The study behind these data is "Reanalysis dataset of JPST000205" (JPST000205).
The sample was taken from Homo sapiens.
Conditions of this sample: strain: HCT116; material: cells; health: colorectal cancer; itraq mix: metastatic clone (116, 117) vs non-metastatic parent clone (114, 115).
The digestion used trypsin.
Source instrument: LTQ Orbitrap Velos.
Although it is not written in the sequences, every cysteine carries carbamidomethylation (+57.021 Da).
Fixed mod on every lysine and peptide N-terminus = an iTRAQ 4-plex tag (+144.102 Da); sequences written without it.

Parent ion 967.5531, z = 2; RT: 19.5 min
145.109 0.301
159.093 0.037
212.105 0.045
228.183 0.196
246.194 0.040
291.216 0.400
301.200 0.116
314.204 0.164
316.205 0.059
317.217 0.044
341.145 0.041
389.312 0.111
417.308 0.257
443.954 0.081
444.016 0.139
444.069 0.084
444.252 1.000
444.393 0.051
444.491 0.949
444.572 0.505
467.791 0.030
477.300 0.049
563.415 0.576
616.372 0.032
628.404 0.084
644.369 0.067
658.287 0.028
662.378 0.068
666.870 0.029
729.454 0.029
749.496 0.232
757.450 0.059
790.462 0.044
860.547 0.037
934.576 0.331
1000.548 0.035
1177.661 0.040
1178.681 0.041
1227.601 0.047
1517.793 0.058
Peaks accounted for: y1 291.216; y2 563.415; y3 749.496; y5 934.576; y8 1177.661; y11 1517.793; b1 417.308; b3 628.404; b4 757.450; a1 389.312; a4 729.454; internal PNE 341.145; internal GQWK 644.369; immonium W 159.093; cleaved tag 145.109
Proposed peptide: KPNEGADGQWKK
Match confidence: firm, 99%
PTMs: only the fixed ones | Error: +2.5 ppm | Explained intensity: 40% | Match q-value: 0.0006 | Protein match: SERPINE1 mRNA-binding protein 1 (SERBP1, Q8NC51) | Protein positions: 310-321 | Species: Homo sapiens | Observed mass: 1933.092 Da | Order not shown by the fragments: P2-N3, G5-D7, G8-Q9